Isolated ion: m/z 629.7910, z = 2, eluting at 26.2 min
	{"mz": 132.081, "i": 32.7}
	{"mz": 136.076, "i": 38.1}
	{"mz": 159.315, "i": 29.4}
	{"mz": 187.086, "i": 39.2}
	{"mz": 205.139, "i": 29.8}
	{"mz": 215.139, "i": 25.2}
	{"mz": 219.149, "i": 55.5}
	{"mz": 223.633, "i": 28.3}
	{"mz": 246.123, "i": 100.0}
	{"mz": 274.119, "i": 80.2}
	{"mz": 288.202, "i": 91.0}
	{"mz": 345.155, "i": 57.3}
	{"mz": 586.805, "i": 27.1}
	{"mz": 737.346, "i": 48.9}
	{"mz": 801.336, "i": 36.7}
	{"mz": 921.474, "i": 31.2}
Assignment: SWAISQEM[Oxidation]YK (0.90)
Modifications: oxidation on M8; Chemical formula: C56H83N13O18S; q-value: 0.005; Precursor neutral mass: 1257.567 Da
Fragment ions: {"136.076": "immonium Y", "246.123": "a2+", "274.119": "b2+", "345.155": "b3+", "737.346": "y6-CH4SO+", "801.336": "y6+"}

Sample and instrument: The study asks how the CCCH zinc finger protein MD3 controls male gametocyte development in Plasmodium falciparum. Proximity labelling (BioID) of MD3 in gametocytes, followed by mass spectrometry of the biotinylated proteins, was used to map its interaction network. The sample: organism: Plasmodium falciparum. The peptides result from digestion with trypsin. Fragmentation by HCD.